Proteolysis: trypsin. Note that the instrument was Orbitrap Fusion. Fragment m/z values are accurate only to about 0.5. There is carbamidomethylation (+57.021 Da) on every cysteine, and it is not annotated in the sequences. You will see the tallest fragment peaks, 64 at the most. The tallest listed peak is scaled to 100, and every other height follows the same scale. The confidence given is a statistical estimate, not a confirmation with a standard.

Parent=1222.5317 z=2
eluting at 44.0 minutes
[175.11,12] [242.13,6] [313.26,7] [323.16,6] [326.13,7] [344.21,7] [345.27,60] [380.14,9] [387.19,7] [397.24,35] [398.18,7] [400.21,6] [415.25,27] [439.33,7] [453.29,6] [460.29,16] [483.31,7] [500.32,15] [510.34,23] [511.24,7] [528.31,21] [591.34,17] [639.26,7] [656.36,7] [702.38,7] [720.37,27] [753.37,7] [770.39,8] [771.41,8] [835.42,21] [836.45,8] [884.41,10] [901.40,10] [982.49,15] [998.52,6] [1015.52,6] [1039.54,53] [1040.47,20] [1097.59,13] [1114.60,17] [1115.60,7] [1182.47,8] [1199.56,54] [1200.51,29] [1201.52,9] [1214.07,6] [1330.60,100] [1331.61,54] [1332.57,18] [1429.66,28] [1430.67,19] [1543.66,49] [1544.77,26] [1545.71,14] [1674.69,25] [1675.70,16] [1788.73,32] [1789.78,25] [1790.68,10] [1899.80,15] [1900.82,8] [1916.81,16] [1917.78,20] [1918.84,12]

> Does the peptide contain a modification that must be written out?
No, none to report.

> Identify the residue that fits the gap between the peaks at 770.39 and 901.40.
The residue mass of methionine (M) is 131.04, which matches the gap of 131.01.

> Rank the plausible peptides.
1. GAAGSAIQNMNVMCGFDEMDGLR, probability 0.99

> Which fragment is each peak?
175.11 (y1) | 326.13 (b5-H2O) | 344.21 (b5) | 345.27 (y3) | 387.19 (a6) | 397.24 (b6-H2O) | 415.25 (b6) | 460.29 (y4) | 500.32 (a7) | 510.34 (b7-H2O) | 528.31 (b7) | 591.34 (y5) | 639.26 (b8-NH3) | 656.36 (b8) | 702.38 (y6-H2O) | 720.37 (y6) | 753.37 (b9-NH3) | 770.39 (b9) | 835.42 (y7) | 836.45 (y7 isotope) | 884.41 (b10-NH3) | 901.40 (b10) | 982.49 (y8) | 998.52 (b11-NH3) | 1015.52 (b11) | 1039.54 (y9) | 1040.47 (y9 isotope) | 1097.59 (b12-NH3) | 1114.60 (b12) | 1115.60 (b12 isotope) | 1182.47 (y10-NH3) | 1199.56 (y10) | 1200.51 (y10 isotope) | 1330.60 (y11) | 1331.61 (y11 isotope) | 1429.66 (y12) | 1430.67 (y12 isotope) | 1543.66 (y13) | 1544.77 (y13 isotope) | 1674.69 (y14) | 1675.70 (y14 isotope) | 1788.73 (y15) | 1789.78 (y15 isotope) | 1899.80 (y16-NH3) | 1900.82 (y16-NH3 isotope) | 1916.81 (y16) | 1917.78 (y16 isotope)

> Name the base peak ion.
m/z 1330.60 represents y11, namely the last 11 residues (MCGFDEMDGLR), charge 1+.

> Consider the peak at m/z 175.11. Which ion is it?
It is y1 at m/z 175.11: the last residue (R), charge 1+.

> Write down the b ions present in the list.
b5, b6, b7, b8, b9, b10, b11 and b12.

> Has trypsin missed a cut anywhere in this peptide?
No site was missed.